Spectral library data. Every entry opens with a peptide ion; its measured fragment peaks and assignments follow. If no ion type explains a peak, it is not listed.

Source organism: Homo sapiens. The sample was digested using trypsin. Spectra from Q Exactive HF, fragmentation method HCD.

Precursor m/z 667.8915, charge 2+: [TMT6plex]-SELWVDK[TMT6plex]
{159.09, 7} <W immonium> | {230.17, 100} <cleaved tag> | {289.21, 7} <a(1)> | {317.20, 16} <b(1)> | {376.28, 63} <y(1)> | {418.25, 21} <a(2)> | {428.23, 4} <b(2)-H2O> | {446.24, 61} <b(2)> | {491.30, 19} <y(2)> | {531.33, 13} <a(3)> |
{559.33, 43} <b(3)> | {590.37, 17} <y(3)> | {717.41, 14} <a(4)> | {745.41, 29} <b(4)> | {776.45, 18} <y(4)> | {816.48, 3} <a(5)> | {844.48, 10} <b(5)> | {889.53, 9} <y(5)> | {959.50, 20} <b(6)> | {1018.57, 3} <y(6)>
Certainty: secure

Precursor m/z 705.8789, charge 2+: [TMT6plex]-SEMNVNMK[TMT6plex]
{214.12, 3} <int(NV)> | {230.17, 100} <cleaved tag> | {246.09, 3} <int(MN)> | {289.21, 9} <a(1)> | {317.20, 16} <b(1)> | {376.28, 29} <y(1)> | {418.25, 16} <a(2)> | {428.23, 3} <b(2)-H2O> | {446.24, 33} <b(2)> | {507.32, 16} <y(2)> |
{549.29, 6} <a(3)> | {577.29, 17} <b(3)> | {604.33, 4} <y(3)-NH3> | {621.36, 22} <y(3)> | {663.33, 12} <a(4)> | {673.32, 2} <b(4)-H2O> | {691.33, 48} <b(4)> | {697.37, 4} <parent-NH3^2> | {720.43, 10} <y(4)> | {762.40, 15} <a(5)> |
{790.40, 18} <b(5)> | {817.44, 3} <y(5)-NH3> | {834.47, 8} <y(5)> | {876.44, 4} <a(6)> | {887.41, 3} <b(6)-NH3> | {904.44, 19} <b(6)> | {965.51, 7} <y(6)> | {1035.48, 6} <b(7)> | {1094.56, 3} <y(7)>
Certainty: secure

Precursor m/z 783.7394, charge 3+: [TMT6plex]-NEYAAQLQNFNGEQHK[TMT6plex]
{110.07, 28} <H immonium> | {120.08, 14} <F immonium> | {136.08, 12} <Y immonium> | {200.10, 7} <int(AQ)> | {230.17, 100} <cleaved tag> | {257.17, 4} <y(2)^2> | {344.21, 6} <b(1)> | {376.28, 75} <y(1)> | {445.26, 8} <a(2)> | {473.26, 22} <b(2)> |
{513.33, 25} <y(2)> | {624.37, 7} <y(3)-NH3> | {636.32, 30} <b(3)> | {641.39, 8} <y(3)> | {679.36, 8} <a(4)> | {707.36, 48} <b(4)> | {778.39, 37} <b(5)> | {827.46, 10} <y(5)> | {878.46, 8} <a(6)> | {906.45, 43} <b(6)> |
{941.50, 6} <y(6)> | {1019.54, 7} <b(7)>
Certainty: secure

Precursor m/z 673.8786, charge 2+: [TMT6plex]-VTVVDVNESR
{112.09, 5} <R-NH3 immonium> | {158.09, 15} <y(1)-NH3> | {173.13, 6} <int(TV-CO)> | {175.12, 28} <y(1)> | {187.11, 5} <int(VD-CO)> | {201.12, 9} <int(TV)> | {214.12, 5} <int(VN)> | {215.10, 6} <int(VD)> | {226.08, 4} <int(NE-H2O)> | {230.17, 100} <cleaved tag> |
{244.09, 7} <int(NE)> | {245.12, 12} <y(2)-NH3> | {262.15, 50} <y(2)> | {301.24, 27} <a(1)> | {314.17, 4} <int(VVD)> | {329.24, 29} <b(1)> | {343.16, 3} <int(VNE)> | {391.19, 3} <y(3)> | {412.28, 3} <b(2)-H2O> | {415.22, 5} <int(TVVD)> |
{430.29, 26} <b(2)> | {488.21, 7} <y(4)-NH3> | {501.36, 8} <a(3)> | {505.24, 5} <y(4)> | {511.34, 5} <b(3)-H2O> | {529.35, 29} <b(3)> | {586.30, 3} <y(5)-H2O> | {587.28, 4} <y(5)-NH3> | {604.31, 63} <y(5)> | {628.42, 17} <b(4)> |
{702.31, 4} <y(6)-NH3> | {719.33, 7} <y(6)> | {743.45, 70} <b(5)> | {818.40, 7} <y(7)> | {842.52, 9} <b(6)> | {917.47, 7} <y(8)> | {956.56, 7} <b(7)> | {1018.52, 21} <y(9)> | {1085.60, 3} <b(8)>
Certainty: secure

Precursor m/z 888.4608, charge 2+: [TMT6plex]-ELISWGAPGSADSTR
{112.09, 4} <R-NH3 immonium> | {155.08, 6} <int(PG)> | {158.09, 11} <y(1)-NH3> | {159.09, 4} <W immonium> | {169.10, 5} <int(AP)> | {175.12, 36} <y(1)> | {189.09, 4} <int(ST)> | {224.10, 4} <int(PGS-H2O)> | {230.17, 75} <cleaved tag> | {242.11, 6} <int(PGS)> |
{259.14, 7} <y(2)-NH3> | {276.17, 5} <y(2)> | {313.15, 5} <int(APGS)> | {331.22, 31} <a(1)> | {346.17, 5} <y(3)-NH3> | {359.21, 100} <b(1)> | {363.20, 62} <y(3)> | {428.18, 18} <int(PGSAD)> | {444.30, 22} <a(2)> | {461.20, 4} <y(4)-NH3> |
{472.30, 75} <b(2)> | {478.23, 5} <y(4)> | {557.39, 11} <a(3)> | {585.38, 32} <b(3)> | {654.40, 14} <b(4)-H2O> | {672.41, 26} <b(4)> | {773.34, 8} <y(8)-NH3> | {790.37, 21} <y(8)> | {830.50, 7} <a(5)> | {840.48, 6} <b(5)-H2O> |
{858.49, 4} <b(5)> | {861.41, 8} <y(9)> | {915.51, 20} <b(6)> | {918.43, 15} <y(10)> | {958.55, 5} <a(7)> | {986.55, 12} <b(7)> | {1104.51, 11} <y(11)> | {1191.54, 18} <y(12)> | {1304.62, 6} <y(13)> | {1417.71, 5} <y(14)> |
{1418.71, 8} <y(14) 13C>
Certainty: secure

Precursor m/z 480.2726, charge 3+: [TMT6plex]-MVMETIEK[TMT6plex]
{187.14, 17} <int(TI-CO)> | {215.14, 4} <int(TI)> | {230.17, 63} <cleaved tag> | {244.16, 5} <y(2)-H2O^2> | {333.22, 19} <a(1)> | {360.21, 3} <y(7)^3> | {361.21, 62} <b(1)> | {376.28, 83} <y(1)> | {432.28, 18} <a(2)> | {460.28, 91} <b(2)> |
{487.31, 19} <y(2)-H2O> | {505.32, 100} <y(2)> | {563.32, 8} <a(3)> | {591.32, 57} <b(3)> | {618.40, 17} <y(3)> | {692.37, 18} <a(4)> | {719.45, 6} <y(4)> | {720.36, 51} <b(4)> | {793.42, 8} <a(5)> | {803.40, 22} <b(5)-H2O> |
{821.41, 12} <b(5)>
Certainty: secure